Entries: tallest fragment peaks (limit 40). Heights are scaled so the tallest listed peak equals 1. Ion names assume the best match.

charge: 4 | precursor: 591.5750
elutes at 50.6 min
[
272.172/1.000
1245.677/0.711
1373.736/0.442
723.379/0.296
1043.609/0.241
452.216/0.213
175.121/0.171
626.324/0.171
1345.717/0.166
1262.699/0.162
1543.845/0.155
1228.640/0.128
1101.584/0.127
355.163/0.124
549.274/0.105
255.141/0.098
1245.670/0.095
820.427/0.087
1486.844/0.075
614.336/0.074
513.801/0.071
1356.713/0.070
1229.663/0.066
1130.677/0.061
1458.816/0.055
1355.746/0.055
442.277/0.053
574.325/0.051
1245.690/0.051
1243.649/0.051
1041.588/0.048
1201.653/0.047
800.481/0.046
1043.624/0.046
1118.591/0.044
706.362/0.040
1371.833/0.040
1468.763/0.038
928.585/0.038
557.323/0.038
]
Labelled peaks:
y(1)	175.121
y(2)-NH3	255.141
y(2)	272.172
int PAAD	355.163
int PPAAD	452.216
b(7)-NH3^2+	513.801
b(8)-NH3^2+	557.323
b(9)-H2O^2+	614.336
y(6)	626.324
y(7)-NH3	706.362
y(7)	723.379
y(8)	820.427
b(6)	928.585
b(7)	1043.624
y(11)-NH3	1101.584
y(11)	1118.591
b(9)-NH3	1228.640
b(9)	1245.677
b(10)-H2O	1355.746
b(10)-NH3	1356.713
b(10)	1373.736
a(11)	1458.816
b(11)	1486.844
b(12)	1543.845
Interpretation: [iTRAQ4plex]-LRK[iTRAQ4plex]GGQDSDQLGPPPAADPR
Conf.: 0.99
Also possible: none close
PTMs: an iTRAQ 4-plex tag on the N-terminus and an iTRAQ 4-plex tag on K3
Molecular formula: C95[13C]6H167N31[15N]2O32
Monoisotopic mass: 2362.2597 Da
Precursor mass error: +4.7 ppm
From protein: YbhB/YbcL family Raf kinase inhibitor-like protein (DN052_12595, A0A2W1KCW1)
Species: Acidithiobacillus ferrooxidans
Order not shown by the fragments: L1-Q6, S8-D9, P15-D18

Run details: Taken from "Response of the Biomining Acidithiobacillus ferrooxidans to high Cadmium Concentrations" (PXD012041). Sample: Acidithiobacillus ferrooxidans ATCC 53993. The sample: strain: ATCC 53993; material: cells; itraq mix: control (114), adapted to 100 mM CdSO4 (115), 60 min shock in 75 mM CdSO4 (116). The proteins were cleaved with trypsin. Data acquired on TripleTOF 5600.